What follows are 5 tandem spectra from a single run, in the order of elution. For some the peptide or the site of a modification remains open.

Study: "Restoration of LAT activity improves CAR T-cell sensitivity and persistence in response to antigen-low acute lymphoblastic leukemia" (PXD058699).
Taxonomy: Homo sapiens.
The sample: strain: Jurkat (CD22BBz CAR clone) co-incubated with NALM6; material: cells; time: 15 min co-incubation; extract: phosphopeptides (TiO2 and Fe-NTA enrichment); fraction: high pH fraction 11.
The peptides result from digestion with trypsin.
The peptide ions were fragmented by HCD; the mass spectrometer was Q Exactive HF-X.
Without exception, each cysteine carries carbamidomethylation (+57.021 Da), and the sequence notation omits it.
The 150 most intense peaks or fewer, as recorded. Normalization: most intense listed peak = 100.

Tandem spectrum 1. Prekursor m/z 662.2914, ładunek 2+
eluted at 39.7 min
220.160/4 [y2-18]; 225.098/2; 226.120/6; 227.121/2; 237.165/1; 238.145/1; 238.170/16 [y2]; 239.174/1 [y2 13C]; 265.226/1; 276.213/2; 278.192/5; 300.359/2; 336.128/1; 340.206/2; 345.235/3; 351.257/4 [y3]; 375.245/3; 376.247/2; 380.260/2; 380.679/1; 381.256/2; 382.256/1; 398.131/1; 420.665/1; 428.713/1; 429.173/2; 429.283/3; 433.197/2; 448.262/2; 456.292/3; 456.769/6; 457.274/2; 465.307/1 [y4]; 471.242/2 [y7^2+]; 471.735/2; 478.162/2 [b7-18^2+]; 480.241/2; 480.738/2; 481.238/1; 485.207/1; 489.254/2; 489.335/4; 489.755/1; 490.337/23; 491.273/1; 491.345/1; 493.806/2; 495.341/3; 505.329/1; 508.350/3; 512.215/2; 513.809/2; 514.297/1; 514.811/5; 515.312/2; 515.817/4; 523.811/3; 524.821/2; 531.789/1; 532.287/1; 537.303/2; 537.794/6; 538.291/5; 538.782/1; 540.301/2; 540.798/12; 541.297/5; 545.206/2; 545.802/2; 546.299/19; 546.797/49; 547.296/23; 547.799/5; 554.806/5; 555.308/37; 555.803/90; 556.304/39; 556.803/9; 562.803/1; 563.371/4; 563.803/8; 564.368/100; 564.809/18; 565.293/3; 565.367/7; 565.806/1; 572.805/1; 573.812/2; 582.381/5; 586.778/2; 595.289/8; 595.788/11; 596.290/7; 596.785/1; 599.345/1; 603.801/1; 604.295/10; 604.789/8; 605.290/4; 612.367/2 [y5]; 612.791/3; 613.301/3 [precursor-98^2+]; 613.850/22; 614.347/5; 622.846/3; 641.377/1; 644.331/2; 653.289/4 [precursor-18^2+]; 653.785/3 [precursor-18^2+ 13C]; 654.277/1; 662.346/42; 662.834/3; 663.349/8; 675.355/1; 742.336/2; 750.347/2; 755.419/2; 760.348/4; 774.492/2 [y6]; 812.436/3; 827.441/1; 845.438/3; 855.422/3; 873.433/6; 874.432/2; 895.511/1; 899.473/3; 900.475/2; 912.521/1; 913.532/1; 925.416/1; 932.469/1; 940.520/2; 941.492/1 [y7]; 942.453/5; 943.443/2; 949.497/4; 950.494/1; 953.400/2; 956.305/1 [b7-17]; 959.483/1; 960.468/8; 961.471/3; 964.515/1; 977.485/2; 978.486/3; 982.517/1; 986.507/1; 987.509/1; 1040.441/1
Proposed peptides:
1) QSS(+79.97)S(+79.97)R(+6.02)FNLSK(+4.03) 25%
2) QS(+79.97)SS(+79.97)R(+6.02)FNLSK(+4.03) 15%
Too few site-determining ions to place the modification firmly.

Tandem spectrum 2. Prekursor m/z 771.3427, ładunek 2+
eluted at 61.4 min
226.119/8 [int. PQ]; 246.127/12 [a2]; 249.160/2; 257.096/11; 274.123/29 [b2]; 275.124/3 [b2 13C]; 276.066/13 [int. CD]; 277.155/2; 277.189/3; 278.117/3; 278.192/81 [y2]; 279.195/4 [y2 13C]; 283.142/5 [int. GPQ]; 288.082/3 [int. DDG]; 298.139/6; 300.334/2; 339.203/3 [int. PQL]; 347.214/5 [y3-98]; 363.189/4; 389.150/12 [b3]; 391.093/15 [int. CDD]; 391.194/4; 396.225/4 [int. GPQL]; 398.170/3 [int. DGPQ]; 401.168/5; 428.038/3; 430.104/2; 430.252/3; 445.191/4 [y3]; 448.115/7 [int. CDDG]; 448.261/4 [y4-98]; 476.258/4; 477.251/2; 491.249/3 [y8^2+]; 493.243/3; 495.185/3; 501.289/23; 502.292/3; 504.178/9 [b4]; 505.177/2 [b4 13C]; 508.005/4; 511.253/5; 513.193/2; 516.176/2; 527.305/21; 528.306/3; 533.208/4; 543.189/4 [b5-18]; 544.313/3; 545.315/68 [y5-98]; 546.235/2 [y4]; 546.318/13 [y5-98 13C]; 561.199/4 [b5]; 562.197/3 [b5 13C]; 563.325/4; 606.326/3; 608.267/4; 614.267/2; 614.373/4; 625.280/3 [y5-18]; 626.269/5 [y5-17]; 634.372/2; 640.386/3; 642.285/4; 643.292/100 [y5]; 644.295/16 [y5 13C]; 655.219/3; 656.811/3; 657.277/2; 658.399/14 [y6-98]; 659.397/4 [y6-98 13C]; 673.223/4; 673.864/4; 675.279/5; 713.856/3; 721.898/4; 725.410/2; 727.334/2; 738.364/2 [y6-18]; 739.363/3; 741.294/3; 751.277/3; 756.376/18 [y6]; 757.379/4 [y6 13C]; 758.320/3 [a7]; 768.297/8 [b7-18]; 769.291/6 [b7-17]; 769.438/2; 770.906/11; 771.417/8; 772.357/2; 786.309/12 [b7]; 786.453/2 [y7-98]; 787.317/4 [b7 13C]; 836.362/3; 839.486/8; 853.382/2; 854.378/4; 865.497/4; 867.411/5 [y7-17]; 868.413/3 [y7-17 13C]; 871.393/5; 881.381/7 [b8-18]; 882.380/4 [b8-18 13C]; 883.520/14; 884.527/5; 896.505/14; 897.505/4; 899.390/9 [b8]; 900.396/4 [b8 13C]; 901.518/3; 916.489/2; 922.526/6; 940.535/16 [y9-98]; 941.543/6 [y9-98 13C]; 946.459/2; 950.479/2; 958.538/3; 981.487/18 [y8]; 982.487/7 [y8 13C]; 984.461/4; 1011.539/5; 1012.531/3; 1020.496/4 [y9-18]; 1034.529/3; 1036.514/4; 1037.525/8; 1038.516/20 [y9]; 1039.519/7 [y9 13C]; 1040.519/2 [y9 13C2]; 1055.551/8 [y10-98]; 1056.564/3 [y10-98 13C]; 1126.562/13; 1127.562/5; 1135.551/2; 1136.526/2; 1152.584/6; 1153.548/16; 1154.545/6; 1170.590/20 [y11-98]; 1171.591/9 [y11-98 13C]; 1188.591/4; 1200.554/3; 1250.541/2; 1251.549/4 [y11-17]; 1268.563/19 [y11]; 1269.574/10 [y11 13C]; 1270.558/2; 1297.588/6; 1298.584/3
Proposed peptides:
1) LCDDGPQLPTS(+79.97)PR(+6.02) 99%
Mods: phosphorylation on S11 and a heavy SILAC label on R13
Protein: Vinexin (SORBS3, O60504)
Taxon: Homo sapiens

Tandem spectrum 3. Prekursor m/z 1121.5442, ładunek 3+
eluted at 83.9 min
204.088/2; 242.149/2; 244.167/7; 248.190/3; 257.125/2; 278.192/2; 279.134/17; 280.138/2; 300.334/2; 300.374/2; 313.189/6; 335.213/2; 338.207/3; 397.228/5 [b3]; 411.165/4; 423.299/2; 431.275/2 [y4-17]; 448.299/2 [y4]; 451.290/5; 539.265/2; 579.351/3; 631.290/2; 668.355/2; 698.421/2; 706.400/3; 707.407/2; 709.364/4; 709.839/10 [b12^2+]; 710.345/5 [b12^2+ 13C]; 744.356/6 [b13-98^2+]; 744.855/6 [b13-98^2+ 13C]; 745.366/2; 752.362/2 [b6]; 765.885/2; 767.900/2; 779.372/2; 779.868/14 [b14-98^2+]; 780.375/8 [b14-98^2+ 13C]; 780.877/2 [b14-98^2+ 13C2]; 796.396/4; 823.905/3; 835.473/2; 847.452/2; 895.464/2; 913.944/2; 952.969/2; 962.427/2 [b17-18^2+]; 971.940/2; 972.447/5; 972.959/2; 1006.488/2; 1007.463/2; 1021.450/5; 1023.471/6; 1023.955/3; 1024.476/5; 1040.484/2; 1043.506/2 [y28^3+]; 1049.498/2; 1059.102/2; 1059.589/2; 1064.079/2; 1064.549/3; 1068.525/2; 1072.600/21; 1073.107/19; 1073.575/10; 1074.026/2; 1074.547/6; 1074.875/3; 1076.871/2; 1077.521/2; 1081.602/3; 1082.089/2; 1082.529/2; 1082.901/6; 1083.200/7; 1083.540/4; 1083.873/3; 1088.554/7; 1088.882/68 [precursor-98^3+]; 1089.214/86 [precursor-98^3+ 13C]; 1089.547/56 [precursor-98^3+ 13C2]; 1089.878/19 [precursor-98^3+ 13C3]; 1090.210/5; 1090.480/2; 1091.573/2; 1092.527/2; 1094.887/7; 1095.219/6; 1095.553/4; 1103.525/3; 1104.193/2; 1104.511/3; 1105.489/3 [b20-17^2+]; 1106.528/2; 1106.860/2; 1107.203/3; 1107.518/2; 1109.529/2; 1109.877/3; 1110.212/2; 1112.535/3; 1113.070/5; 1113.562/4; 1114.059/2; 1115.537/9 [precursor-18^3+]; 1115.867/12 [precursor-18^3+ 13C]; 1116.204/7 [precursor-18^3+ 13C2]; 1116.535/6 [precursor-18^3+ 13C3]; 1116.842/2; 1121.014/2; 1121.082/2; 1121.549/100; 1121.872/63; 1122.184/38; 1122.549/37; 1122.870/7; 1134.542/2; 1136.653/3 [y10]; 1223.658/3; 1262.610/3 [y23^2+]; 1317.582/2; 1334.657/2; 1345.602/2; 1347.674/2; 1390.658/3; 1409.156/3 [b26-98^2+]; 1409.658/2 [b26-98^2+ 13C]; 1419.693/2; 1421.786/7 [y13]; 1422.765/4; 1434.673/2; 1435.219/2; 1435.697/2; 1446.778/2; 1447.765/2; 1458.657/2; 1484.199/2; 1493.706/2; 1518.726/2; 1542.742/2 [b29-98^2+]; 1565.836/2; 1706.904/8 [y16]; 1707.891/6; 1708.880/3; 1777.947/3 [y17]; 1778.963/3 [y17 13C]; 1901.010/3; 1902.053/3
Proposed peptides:
1) FSR(+6.02)PEESSQSR(+6.02)DS(+79.97)APSTPTSPTEFLTPGLR(+6.02) 80%

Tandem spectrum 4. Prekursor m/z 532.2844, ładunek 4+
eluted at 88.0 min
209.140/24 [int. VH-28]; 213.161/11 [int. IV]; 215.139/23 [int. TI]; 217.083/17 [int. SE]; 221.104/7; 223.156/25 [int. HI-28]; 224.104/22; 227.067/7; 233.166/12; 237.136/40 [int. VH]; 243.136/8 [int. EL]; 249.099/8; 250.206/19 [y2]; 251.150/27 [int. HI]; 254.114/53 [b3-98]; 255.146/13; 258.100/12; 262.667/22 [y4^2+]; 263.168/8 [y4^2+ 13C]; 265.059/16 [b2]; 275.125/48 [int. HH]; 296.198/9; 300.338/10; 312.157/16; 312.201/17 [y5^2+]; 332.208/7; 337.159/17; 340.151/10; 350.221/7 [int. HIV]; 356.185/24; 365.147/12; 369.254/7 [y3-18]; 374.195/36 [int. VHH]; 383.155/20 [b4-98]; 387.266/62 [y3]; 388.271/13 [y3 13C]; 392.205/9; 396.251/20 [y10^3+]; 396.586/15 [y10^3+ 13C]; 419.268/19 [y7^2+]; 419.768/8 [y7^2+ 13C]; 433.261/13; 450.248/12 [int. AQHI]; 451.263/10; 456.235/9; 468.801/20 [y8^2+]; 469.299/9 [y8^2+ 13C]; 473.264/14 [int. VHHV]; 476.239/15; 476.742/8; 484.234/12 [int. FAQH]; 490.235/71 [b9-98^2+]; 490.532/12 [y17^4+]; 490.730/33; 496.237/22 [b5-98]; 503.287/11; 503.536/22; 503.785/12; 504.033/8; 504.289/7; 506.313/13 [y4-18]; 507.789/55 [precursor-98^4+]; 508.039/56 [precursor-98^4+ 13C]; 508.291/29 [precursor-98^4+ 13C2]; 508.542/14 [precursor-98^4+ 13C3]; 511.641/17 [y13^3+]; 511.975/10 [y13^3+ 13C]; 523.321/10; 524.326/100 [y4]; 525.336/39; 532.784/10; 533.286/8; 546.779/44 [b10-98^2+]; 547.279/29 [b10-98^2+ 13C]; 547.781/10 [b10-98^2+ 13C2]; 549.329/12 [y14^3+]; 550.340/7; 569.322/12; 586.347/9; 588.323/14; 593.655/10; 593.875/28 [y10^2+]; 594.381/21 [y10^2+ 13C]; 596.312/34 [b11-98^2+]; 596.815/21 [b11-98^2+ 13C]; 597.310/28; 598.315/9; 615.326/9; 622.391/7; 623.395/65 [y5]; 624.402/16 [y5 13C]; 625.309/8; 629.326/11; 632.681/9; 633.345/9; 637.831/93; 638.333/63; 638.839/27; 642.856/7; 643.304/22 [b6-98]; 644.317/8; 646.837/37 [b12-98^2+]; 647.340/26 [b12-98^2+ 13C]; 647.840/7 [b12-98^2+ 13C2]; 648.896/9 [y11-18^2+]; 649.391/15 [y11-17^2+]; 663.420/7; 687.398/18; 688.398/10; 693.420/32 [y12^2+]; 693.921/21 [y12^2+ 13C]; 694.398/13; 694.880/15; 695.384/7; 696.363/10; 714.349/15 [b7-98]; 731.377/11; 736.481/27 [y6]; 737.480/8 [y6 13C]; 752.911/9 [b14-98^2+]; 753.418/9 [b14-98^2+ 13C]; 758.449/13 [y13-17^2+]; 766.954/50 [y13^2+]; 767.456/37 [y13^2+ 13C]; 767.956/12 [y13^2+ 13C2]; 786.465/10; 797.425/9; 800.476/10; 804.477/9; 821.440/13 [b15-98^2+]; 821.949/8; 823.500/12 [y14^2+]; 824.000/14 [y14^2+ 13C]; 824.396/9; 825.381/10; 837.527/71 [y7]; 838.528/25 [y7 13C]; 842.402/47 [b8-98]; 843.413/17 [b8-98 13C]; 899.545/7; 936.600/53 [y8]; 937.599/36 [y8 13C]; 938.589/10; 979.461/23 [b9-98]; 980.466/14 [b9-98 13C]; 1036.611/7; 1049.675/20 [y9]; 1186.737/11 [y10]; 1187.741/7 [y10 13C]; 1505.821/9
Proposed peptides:
1) S(+79.97)PSELFAQHIVTIVHHVK(+4.03) 98%
Mods: phosphorylation on S1 and a SILAC label on K18
Protein: Thyroid hormone receptor-associated protein 3 (THRAP3, Q9Y2W1)
Taxon: Homo sapiens

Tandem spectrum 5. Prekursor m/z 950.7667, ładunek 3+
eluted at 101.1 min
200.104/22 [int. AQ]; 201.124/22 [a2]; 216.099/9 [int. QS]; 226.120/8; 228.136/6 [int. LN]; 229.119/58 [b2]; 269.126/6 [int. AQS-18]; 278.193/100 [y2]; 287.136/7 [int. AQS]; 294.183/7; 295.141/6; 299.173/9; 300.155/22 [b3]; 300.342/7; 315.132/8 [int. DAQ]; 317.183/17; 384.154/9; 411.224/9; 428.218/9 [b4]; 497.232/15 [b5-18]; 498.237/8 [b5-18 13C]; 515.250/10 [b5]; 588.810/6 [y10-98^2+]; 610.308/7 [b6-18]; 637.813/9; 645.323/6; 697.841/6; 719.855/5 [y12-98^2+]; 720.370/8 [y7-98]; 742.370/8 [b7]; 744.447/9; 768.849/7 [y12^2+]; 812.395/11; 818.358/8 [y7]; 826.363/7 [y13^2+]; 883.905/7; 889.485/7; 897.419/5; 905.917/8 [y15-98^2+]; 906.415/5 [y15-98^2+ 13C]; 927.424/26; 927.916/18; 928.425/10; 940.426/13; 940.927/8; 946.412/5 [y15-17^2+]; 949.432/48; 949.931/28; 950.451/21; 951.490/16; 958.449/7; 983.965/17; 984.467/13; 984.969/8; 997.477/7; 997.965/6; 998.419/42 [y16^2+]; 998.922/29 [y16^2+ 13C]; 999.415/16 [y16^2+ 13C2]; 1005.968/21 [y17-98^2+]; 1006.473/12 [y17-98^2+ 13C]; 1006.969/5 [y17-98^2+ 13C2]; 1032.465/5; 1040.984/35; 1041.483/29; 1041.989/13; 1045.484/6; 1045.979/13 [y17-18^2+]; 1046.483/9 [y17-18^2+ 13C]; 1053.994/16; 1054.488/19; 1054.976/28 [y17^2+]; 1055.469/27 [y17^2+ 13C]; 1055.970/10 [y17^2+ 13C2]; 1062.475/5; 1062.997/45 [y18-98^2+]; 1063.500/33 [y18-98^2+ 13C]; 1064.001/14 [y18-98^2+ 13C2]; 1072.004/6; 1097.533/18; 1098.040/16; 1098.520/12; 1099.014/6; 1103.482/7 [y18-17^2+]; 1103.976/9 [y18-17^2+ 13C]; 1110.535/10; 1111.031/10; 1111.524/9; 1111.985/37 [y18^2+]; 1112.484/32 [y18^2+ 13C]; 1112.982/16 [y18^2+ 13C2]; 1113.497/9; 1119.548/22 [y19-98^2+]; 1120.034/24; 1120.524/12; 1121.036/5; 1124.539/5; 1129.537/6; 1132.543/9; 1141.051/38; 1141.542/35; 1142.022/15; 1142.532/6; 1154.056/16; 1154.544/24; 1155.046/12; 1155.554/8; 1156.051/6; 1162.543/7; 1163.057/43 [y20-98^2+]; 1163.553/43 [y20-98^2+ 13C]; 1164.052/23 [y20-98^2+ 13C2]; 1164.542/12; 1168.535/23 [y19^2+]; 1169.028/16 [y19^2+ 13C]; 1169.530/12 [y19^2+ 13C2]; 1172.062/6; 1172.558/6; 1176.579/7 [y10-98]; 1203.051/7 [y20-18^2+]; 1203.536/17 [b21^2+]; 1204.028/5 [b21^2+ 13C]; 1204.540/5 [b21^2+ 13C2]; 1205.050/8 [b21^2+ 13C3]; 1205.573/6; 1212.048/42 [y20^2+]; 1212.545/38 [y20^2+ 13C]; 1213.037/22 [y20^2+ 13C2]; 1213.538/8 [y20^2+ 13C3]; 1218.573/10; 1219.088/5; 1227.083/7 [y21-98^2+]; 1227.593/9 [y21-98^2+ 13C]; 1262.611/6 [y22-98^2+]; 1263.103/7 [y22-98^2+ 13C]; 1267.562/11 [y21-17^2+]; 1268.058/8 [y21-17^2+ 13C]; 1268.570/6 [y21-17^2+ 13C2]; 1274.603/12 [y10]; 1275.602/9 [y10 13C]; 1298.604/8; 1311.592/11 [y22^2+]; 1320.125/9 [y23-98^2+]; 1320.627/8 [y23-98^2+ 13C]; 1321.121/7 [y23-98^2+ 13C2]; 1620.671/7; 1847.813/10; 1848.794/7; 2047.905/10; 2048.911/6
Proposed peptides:
1) LDAQSLNLSQEDFDR(+6.02)YMSGQTS(+79.97)PR(+6.02) 80%
2) LDAQSLNLSQEDFDR(+6.02)YMS(+79.97)GQTSPR(+6.02) 10%
Too few site-determining ions to place the modification firmly.
Protein: Rab5 GDP/GTP exchange factor (RABGEF1, Q9UJ41)
Taxon: Homo sapiens